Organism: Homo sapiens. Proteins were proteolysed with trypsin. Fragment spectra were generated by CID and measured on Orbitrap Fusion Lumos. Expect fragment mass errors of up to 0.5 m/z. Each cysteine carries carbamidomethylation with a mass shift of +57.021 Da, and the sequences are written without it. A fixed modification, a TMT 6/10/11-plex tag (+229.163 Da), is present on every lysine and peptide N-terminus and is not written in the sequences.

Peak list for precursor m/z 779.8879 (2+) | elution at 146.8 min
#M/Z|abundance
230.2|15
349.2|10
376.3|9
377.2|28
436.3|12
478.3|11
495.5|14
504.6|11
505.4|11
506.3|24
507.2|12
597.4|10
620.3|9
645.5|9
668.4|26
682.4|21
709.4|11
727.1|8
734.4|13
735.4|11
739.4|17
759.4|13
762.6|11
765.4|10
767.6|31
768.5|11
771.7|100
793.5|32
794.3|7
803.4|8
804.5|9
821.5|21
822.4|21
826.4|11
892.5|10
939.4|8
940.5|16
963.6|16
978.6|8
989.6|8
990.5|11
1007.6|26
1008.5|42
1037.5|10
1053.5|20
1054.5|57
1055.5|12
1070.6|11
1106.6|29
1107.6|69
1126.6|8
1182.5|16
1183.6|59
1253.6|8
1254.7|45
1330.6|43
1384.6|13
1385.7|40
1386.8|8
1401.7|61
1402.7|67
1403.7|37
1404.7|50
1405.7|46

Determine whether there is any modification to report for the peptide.
None.

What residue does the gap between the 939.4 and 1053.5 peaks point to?
With a residue mass of 114.0, asparagine (N) matches the gap of 114.1.

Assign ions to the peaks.
y7 (939.4) | y8 (1053.5) | y9 (1182.5) | b1 (377.2) | b2 (506.3) | b3 (620.3) | b4 (734.4) | b5 (821.5) | b6 (1007.6) | b7 (1106.6) | b8 (1253.6) | b9 (1384.6) | y3-17 (436.3) | b5-18 (803.4) | b5-17 (804.5) | b6-18 (989.6) | b6-17 (990.5) | a1 (349.2) | a2 (478.3)

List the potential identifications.
FENNSWVFMR
Estimated confidence: high, 99%

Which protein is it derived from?
mRNA-capping enzyme (RNGTT, O60942), residues 519 to 528.